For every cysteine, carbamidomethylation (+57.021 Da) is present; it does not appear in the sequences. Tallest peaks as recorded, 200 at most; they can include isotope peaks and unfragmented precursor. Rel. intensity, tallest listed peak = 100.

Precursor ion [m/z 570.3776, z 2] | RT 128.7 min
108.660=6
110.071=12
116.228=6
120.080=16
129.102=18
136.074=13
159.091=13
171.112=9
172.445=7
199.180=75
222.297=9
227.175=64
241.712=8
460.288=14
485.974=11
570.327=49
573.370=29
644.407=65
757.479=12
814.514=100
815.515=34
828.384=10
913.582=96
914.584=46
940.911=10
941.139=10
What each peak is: 814.51 = y8 | 913.58 = y9 | 199.18 = a2 | 644.41 = y6 | 227.18 = b2 | 914.58 = y9+i | 815.52 = y8+i | 573.37 = y5 | 460.29 = y4 | 171.11 = int(GL)
Best candidate: LLVGLALATLR 99%
PTMs: none
Share of listed intensity explained: 72%
Bonds covered: 5 of 10
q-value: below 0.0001
Protein match: Endosomal/lysosomal proton channel TMEM175 (TMEM175, Q9BSA9)
Protein positions: 464-474
Protein's organism: Homo sapiens
Observed mass: 1138.741 Da

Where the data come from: Organism(s): Homo sapiens. Experimental condition: material: retinal pigment epithelium, organelle-enriched fraction; clinical group: early AMD (Minnesota Grading System stage 2). The digesting enzyme was trypsin. Recorded on Orbitrap Fusion Lumos.